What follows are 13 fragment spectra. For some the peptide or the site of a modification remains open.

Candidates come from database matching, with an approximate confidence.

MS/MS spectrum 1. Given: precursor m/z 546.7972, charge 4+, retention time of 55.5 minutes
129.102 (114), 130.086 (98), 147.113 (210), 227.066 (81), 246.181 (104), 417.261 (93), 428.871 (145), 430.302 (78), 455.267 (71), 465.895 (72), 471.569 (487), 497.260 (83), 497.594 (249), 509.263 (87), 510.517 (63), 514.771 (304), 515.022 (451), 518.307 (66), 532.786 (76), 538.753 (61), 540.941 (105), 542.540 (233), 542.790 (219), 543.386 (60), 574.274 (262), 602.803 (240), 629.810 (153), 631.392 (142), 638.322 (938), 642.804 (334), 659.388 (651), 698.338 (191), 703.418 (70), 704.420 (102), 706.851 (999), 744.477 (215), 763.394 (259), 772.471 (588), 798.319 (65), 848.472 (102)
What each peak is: 129.102 (y1-H2O), 130.086 (y1-NH3), 147.113 (y1), 417.261 (b3), 455.267 (b7++), 471.569 (y11+++), 509.263 (y12+++), 542.540 (precursor-NH3++++), 542.790 (precursor-NH3++++ isotope), 602.803 (y9++), 629.810 (y10-NH3++), 631.392 (a5), 638.322 (y10++), 659.388 (b5), 698.338 (y11-NH3++), 706.851 (y11++), 744.477 (a6), 763.394 (y12++), 772.471 (b6)
Peptide: RFLEILHAYQRGHREMK [high, 90%]

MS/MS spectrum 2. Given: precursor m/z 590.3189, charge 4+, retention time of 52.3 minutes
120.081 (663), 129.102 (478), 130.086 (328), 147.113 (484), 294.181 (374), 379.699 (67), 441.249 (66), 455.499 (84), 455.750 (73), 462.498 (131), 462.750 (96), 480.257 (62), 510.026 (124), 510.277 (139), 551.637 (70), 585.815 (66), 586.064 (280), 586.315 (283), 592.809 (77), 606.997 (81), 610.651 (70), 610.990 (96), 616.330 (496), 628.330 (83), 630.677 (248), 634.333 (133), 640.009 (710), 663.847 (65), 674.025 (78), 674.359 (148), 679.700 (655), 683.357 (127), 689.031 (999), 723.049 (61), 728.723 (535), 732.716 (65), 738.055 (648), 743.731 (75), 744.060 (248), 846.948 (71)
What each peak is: 120.081 (Imm-F), 129.102 (y1-H2O), 130.086 (y1-NH3), 147.113 (y1), 294.181 (y2), 379.699 (b6++), 441.249 (y3), 455.750 (b8-H2O++), 551.637 (b16+++), 585.815 (precursor-H2O++++), 586.064 (precursor-NH3++++), 586.315 (precursor-NH3++++ isotope), 592.809 (b11++), 628.330 (b12++), 640.009 (b19+++), 663.847 (b13++), 689.031 (b20+++), 738.055 (b21+++), 846.948 (b17-NH3++)
Peptide: RSETQRLGAQGAAAVRGHAFFK [high, 90%]

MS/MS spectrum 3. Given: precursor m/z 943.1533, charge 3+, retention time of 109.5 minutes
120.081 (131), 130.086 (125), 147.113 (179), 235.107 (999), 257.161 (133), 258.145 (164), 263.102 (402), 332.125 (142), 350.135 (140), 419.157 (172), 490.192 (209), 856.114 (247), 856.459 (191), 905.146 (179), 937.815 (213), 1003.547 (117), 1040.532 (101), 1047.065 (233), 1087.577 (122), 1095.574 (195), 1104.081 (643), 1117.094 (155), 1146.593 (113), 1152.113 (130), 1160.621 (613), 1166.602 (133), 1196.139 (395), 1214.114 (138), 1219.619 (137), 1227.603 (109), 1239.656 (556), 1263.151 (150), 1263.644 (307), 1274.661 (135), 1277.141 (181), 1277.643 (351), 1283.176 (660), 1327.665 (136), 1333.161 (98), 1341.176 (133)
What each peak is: 120.081 (Imm-F), 130.086 (y1-NH3), 147.113 (y1), 235.107 (a2), 257.161 (y2-H2O), 258.145 (y2-NH3), 263.102 (b2), 332.125 (b3-H2O), 350.135 (b3), 419.157 (b4-H2O), 490.192 (b5-H2O), 1003.547 (y17++), 1047.065 (y18++), 1095.574 (y19-NH3++), 1104.081 (y19++), 1152.113 (y20-NH3++), 1160.621 (y20++), 1196.139 (y21++), 1227.603 (b22++), 1239.656 (y22++), 1274.661 (y23-NH3++), 1277.141 (b23++), 1277.643 (b23++ isotope), 1283.176 (y23++), 1341.176 (b24++)
Peptide: DFSSALNSFEELQRAYTRAAPVVQK [high, 90%]

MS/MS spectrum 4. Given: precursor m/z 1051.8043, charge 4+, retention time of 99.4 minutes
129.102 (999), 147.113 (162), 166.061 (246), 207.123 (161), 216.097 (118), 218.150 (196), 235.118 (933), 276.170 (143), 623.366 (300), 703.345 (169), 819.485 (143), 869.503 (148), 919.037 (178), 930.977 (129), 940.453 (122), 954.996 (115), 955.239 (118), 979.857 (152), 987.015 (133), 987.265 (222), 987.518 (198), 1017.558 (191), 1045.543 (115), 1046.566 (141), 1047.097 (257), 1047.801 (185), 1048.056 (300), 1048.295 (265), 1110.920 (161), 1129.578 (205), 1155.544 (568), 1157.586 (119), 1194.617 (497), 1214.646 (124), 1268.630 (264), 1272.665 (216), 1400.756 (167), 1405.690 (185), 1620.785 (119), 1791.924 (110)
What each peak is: 129.102 (y1-H2O), 147.113 (y1), 218.150 (y2), 623.366 (b5), 703.345 (y12++), 819.485 (b7), 869.503 (b15++), 919.037 (b16++), 940.453 (y8), 1047.097 (b19++), 1155.544 (y10), 1194.617 (y32+++), 1268.630 (y11), 1405.690 (y12), 1620.785 (y14)
Peptide: LFKPHPVPPRLNPMIVAGQINTYSQHISQFC(+57.02)SQSLAK [high, 90%]

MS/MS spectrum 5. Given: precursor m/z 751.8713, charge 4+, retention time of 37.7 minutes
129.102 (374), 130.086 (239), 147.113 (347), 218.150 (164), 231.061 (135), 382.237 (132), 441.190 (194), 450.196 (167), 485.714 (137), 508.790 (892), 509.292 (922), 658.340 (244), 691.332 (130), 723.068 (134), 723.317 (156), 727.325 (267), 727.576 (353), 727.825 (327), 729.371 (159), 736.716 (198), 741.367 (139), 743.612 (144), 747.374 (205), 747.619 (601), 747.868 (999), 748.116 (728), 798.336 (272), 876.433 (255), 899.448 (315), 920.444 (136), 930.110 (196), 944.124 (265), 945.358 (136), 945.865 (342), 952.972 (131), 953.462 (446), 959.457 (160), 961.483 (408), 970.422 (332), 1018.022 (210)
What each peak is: 129.102 (y1-H2O), 130.086 (y1-NH3), 147.113 (y1), 218.150 (y2), 441.190 (b9-H2O++), 450.196 (b9++), 485.714 (b10++), 747.374 (precursor-H2O++++), 747.619 (precursor-NH3++++), 747.868 (y12-NH3++), 798.336 (b8), 876.433 (b24+++), 952.972 (y16-NH3++), 953.462 (b26+++), 961.483 (y16++), 970.422 (b10), 1018.022 (y17++)
Peptide: GPRGEGEDTALSVSHRPHRC(+57.02)TVLNC(+57.02)AK [high, 90%]

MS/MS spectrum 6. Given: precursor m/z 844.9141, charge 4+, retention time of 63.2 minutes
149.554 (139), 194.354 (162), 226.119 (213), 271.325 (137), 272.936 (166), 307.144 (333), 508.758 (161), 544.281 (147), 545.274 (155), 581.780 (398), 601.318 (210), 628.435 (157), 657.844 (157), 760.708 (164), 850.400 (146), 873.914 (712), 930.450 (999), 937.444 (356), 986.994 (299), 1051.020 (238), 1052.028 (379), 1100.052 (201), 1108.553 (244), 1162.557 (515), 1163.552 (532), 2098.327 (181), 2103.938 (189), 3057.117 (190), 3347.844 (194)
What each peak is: 226.119 (int PQ), 307.144 (y2), 508.758 (b8++), 544.281 (b9++), 581.780 (y10++), 657.844 (b11++), 850.400 (y7), 873.914 (b15++), 930.450 (b16++), 937.444 (y8), 986.994 (b17++), 1051.020 (b18++), 1162.557 (y10), 1163.552 (y10 isotope)
Peptide: KYGRHNPYAINSTEDLLQNPQSQTSNIC(+57.02)K [high, 90%]

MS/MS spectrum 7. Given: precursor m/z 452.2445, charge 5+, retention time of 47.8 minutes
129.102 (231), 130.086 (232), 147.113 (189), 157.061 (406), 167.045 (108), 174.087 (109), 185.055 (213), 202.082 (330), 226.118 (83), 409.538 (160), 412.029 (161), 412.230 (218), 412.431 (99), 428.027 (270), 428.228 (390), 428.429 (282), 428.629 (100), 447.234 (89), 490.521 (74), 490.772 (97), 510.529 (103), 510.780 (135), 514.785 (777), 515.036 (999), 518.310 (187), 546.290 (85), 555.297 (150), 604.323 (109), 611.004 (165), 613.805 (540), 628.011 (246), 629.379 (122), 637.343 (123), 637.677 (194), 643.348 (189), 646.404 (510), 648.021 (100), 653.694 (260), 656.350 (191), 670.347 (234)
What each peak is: 129.102 (y1-H2O), 130.086 (y1-NH3), 147.113 (y1), 174.087 (a2), 185.055 (b2-NH3), 202.082 (b2), 412.029 (y17^5), 412.230 (y17^5 isotope), 412.431 (y17^5 2nd isotope), 518.310 (y13+++), 611.004 (y15+++), 629.379 (y5-NH3), 646.404 (y5), 653.694 (y16+++)
Peptide: SNPQYDRPRQANLAPRFVK [high, 90%]

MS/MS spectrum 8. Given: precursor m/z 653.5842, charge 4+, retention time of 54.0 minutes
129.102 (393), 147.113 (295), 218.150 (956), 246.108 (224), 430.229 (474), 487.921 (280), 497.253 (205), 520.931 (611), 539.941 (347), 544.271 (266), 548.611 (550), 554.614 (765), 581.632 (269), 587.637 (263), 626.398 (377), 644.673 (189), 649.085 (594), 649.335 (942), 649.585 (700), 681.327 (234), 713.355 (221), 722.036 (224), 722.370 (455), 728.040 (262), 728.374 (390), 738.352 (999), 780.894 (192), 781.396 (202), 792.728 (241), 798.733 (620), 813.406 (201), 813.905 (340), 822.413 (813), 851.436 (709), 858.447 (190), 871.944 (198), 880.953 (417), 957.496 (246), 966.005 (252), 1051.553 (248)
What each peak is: 129.102 (y1-H2O), 147.113 (y1), 218.150 (y2), 430.229 (y4), 497.253 (b14+++), 520.931 (b15+++), 544.271 (y5), 554.614 (b16+++), 587.637 (b17+++), 649.085 (precursor-H2O++++), 649.335 (precursor-NH3++++), 649.585 (precursor-NH3++++ isotope), 681.327 (y6), 728.040 (b21+++), 728.374 (b21+++ isotope), 738.352 (y7), 780.894 (b15++), 781.396 (b15++ isotope), 798.733 (b23+++), 822.413 (b24+++), 851.436 (y8), 871.944 (b17-H2O++), 880.953 (b17++), 957.496 (b19-NH3++), 966.005 (b19++), 1051.553 (y10)
Peptide: MGDRGRLARASGNFATVIGHNPDAK [high, 90%]

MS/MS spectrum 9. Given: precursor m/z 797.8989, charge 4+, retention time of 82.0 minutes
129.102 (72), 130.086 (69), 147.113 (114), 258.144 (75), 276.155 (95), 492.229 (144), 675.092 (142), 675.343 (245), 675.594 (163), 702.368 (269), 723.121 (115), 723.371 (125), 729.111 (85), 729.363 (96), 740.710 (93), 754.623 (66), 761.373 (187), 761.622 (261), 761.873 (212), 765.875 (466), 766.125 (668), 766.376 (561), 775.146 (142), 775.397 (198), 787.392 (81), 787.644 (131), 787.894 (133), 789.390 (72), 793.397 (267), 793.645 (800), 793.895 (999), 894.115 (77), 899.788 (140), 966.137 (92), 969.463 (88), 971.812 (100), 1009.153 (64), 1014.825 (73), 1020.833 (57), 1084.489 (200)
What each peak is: 129.102 (y1-H2O), 130.086 (y1-NH3), 147.113 (y1), 258.144 (y2-H2O), 276.155 (y2), 492.229 (y4), 702.368 (y17+++), 723.121 (y24++++), 723.371 (y24++++ isotope), 740.710 (y18+++), 761.873 (b14-NH3++), 793.397 (precursor-H2O++++), 793.645 (precursor-NH3++++), 793.895 (precursor-NH3++++ isotope), 899.788 (b23+++), 969.463 (b9), 971.812 (b25+++), 1014.825 (b26+++), 1084.489 (b10)
Peptide: (+42.01)-AADREIAAEDSIRVVC(+57.02)RFRPLNDSEEK [low, 60%]

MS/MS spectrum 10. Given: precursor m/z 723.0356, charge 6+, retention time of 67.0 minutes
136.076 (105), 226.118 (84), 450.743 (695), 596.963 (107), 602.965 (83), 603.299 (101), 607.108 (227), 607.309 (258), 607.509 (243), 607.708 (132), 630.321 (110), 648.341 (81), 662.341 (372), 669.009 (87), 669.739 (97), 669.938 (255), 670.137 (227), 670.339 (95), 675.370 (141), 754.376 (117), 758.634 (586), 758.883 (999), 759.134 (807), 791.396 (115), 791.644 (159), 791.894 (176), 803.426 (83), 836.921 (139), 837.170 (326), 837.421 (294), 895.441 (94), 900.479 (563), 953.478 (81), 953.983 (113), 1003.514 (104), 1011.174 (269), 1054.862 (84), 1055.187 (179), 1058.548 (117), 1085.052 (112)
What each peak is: 136.076 (Imm-Y), 226.118 (int PQ), 450.743 (y8++), 602.965 (b16+++), 603.299 (b16+++ isotope), 662.341 (b10++), 669.009 (b18+++), 675.370 (y6), 758.883 (y14++), 803.426 (y7), 900.479 (y8), 953.478 (b17++), 953.983 (b17++ isotope), 1011.174 (b26+++), 1054.862 (b27+++), 1055.187 (b27+++ isotope), 1058.548 (y10)
Peptide: YHRLMRVETHPNGGASVVYLHQRDVDMLSAPQQESLAK [high, 90%]

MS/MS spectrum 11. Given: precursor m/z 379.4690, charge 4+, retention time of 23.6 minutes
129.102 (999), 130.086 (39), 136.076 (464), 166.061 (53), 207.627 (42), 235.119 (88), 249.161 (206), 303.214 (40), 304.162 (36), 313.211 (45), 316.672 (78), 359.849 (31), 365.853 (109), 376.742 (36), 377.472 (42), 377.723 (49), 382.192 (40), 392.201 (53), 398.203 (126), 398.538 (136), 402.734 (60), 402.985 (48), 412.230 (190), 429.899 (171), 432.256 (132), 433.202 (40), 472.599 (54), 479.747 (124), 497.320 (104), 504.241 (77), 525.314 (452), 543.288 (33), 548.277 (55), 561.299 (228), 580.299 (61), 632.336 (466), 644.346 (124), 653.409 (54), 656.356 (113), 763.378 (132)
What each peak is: 129.102 (y1-H2O), 130.086 (y1-NH3), 207.627 (y3-H2O++), 303.214 (y2), 316.672 (y5++), 376.742 (b7++), 382.192 (y6++), 412.230 (int PRSA), 429.899 (y11+++), 432.256 (y3), 472.599 (y12+++), 525.314 (int PRSAL), 543.288 (y4-H2O), 561.299 (y4), 632.336 (y5), 644.346 (y11++), 656.356 (int PRSALM), 763.378 (y6)
Peptide: VKPRSALMAEERK [very high, 99%]

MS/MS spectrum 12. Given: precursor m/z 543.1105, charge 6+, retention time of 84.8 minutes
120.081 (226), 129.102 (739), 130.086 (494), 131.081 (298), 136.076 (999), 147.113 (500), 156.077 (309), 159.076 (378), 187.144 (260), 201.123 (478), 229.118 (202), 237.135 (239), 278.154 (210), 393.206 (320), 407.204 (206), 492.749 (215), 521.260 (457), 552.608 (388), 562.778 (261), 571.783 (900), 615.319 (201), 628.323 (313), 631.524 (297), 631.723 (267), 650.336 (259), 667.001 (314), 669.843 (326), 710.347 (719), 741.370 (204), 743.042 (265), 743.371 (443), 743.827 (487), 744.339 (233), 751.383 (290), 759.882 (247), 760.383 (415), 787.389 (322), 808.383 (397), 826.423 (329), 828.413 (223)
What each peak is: 129.102 (y1-H2O), 130.086 (y1-NH3), 131.081 (a2), 136.076 (Imm-Y), 147.113 (y1), 159.076 (b2), 201.123 (int ID-CO), 229.118 (int ID), 237.135 (int HV), 278.154 (y2), 552.608 (y14+++), 562.778 (b10-H2O++), 571.783 (b10++), 628.323 (b11++), 667.001 (y17+++), 669.843 (b12-H2O++), 710.347 (y12++), 743.042 (y19+++), 743.371 (b13++), 751.383 (b7), 759.882 (y13++), 760.383 (y6-H2O), 828.413 (y14++)
Peptide: TGGELRHYIDITELHVPRAGMEVHTYMK [high, 90%]

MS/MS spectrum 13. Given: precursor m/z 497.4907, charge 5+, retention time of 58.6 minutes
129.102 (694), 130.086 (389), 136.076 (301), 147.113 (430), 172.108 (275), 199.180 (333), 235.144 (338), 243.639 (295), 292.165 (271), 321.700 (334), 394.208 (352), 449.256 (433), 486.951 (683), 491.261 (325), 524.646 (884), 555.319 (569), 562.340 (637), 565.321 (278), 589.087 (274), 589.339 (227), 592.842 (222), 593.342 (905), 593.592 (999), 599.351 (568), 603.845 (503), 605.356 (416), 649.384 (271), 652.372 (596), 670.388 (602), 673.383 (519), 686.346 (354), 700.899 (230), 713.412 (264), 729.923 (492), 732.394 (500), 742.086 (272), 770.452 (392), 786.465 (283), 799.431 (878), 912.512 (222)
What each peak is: 129.102 (y1-H2O), 130.086 (y1-NH3), 147.113 (y1), 199.180 (a2), 449.256 (y11+++), 486.951 (y12+++), 524.646 (y13+++), 562.340 (y14+++), 599.351 (b5), 605.356 (y15+++), 652.372 (b6-H2O), 670.388 (b6), 673.383 (y11++), 729.923 (y12++), 786.465 (y13++), 799.431 (b7), 912.512 (b8)
Peptide: ILRDTAELLIHHARRQTAIQK [high, 90%]

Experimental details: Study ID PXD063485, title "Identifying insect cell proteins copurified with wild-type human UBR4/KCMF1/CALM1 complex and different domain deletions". The biological material was derived from Trichoplusia ni. Sample conditions: strain: High Five cells; material: purified recombinant human UBR4/KCMF1/CALM1 complex with copurified insect proteins; extract: HisTrap affinity and size-exclusion purification. The digestion used trypsin. Fragmentation was carried out by HCD, with Orbitrap Exploris 480 as the instrument.